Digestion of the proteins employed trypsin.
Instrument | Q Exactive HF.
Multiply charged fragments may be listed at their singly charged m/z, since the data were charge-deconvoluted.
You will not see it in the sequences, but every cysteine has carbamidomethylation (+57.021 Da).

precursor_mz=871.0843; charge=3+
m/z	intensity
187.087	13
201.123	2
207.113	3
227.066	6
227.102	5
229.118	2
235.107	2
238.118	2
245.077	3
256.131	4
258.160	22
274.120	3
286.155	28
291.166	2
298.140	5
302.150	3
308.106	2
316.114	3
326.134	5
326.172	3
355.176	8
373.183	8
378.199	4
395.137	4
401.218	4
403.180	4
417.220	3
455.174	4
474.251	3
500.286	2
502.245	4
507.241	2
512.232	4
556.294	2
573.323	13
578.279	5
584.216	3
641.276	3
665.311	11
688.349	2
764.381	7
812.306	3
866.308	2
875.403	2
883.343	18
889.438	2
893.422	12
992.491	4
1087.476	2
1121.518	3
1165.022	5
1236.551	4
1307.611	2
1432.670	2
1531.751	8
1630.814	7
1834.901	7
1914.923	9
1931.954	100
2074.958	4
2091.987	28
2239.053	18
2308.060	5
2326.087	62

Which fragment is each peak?
201.123 (internal VT) | 207.113 (internal SF-28) | 227.066 (internal ED-18) | 235.107 (internal SF) | 245.077 (internal ED) | 258.160 (a2) | 274.120 (internal WS) | 286.155 (b2) | 302.150 (internal PGF) | 308.106 (internal FC) | 316.114 (internal GEE) | 355.176 (b3-18) | 373.183 (b3) | 395.137 (internal SFC) | 401.218 (internal PGFV) | 417.220 (y3) | 500.286 (internal PGFVV) | 502.245 (b4-18) | 556.294 (y4-17) | 573.323 (y4) | 688.349 (y5) | 889.438 (y15^2) | 1087.476 (y9-17) | 1432.670 (y12) | 1531.751 (y13) | 1630.814 (y14) | 1834.901 (y16) | 1914.923 (y17-17) | 1931.954 (y17) | 2074.958 (y18-17) | 2091.987 (y18) | 2239.053 (y19) | 2308.060 (y20-18) | 2326.087 (y20)

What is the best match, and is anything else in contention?
VWSFCPGFVVTNLTGEEDRQNR 0.99

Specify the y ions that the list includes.
y3, y4, y5, y12, y13, y14, y15, y16, y17, y18, y19 and y20.

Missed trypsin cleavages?
Missed after R19; count 1.

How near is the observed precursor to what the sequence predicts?
Calculation gives m/z 871.0834, hence an error of +1.0 ppm.

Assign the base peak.
The peak at m/z 1931.954 is assigned to y17, which represents the last 17 residues (PGFVVTNLTGEEDRQNR), charge 1+.